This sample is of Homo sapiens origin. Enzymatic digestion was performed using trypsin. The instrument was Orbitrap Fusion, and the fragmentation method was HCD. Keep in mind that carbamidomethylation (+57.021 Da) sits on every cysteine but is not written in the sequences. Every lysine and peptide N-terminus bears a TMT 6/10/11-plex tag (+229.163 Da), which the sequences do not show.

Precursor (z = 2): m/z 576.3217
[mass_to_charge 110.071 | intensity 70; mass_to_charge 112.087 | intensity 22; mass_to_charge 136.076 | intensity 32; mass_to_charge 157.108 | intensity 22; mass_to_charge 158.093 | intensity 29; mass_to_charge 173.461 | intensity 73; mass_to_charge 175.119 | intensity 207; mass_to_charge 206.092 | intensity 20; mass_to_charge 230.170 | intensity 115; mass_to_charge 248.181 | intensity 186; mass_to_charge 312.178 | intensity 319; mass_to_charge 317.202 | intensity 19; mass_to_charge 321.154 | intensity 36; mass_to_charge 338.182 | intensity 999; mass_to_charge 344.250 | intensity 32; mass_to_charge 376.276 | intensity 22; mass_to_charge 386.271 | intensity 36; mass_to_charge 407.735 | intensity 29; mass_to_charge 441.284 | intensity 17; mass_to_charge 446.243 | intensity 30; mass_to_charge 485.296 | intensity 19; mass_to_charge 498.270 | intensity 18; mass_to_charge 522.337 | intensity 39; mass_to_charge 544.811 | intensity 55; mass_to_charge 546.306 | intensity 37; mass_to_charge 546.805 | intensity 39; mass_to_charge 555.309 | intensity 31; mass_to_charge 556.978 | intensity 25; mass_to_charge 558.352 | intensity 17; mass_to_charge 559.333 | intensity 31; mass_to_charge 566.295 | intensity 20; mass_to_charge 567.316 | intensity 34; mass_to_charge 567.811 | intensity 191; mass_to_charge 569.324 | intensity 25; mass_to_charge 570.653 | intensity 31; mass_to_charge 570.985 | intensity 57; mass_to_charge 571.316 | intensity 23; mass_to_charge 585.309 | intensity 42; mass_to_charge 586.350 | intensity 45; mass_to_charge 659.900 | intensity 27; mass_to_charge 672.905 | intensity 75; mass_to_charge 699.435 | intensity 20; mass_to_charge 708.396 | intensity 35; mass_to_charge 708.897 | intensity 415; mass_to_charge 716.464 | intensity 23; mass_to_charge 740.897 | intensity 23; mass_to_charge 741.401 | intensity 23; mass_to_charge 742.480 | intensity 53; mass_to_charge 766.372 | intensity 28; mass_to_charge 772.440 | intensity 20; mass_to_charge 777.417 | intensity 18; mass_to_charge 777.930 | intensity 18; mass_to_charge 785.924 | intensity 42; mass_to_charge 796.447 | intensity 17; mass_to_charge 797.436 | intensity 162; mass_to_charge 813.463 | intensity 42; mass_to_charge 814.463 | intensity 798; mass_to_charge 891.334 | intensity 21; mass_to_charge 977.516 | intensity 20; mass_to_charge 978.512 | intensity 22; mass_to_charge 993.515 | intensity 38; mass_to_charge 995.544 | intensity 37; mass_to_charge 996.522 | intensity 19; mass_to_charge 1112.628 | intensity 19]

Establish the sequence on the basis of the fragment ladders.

Taking the precursor at m/z 576.3217 with its charge of 2+, we get a neutral mass of 1150.629 Da.

y fragments, read from the C-terminus, starting with one water and one proton (19.018):
y1 175.119: +156.101 = R
y2 338.182: +163.063 = Y
y4 566.295: +228.113 = a gap that could be D + L/I, or E + V, or M + P
y6 766.372: +200.077 = a gap that could be A + E
Subtracting the last y ion from MH+: 385.26 = R with the terminal +229.16

We read the b series from the N-terminus, starting from a proton (1.007):
b1 386.271: +385.264 = R with the terminal +229.16
b3 586.350: +200.079 = a gap that could be A + E
b4 699.435: +113.085 = L/I
b5 814.463: +115.028 = D
b6 977.516: +163.053 = Y
Step from the last b ion to MH+ less water: 156.11 = R

Reading, N- to C-terminus: R<200.079>LDYR (unresolved stretches are given as masses). L = Leu or Ile.

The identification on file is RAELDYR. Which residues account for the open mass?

Gap 200.079 -> AE (200.080)
Its calculated mass is 1150.630 Da, and the precursor gives 1150.629.

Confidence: 90%
Ion assignments: 175.119 y1 +R | 338.182 y2 +Y | 566.295 y4 +LD | 766.372 y6 +AE | 386.271 b1 +R | 586.350 b3 +AE | 699.435 b4 +L | 814.463 b5 +D | 407.735 b5++ | 977.516 b6 +Y | 157.108 y1-H2O | 158.093 y1-NH3 | 321.154 y2-NH3 | 569.324 b3-NH3 | 796.447 b5-H2O | 797.436 b5-NH3 | 558.352 a3 | 567.316 precursor-H2O++ | 567.811 precursor-NH3++ | 112.087 Imm-R-NH3 | 136.076 Imm-Y | 230.170 whole tag | 978.512 b6 M+1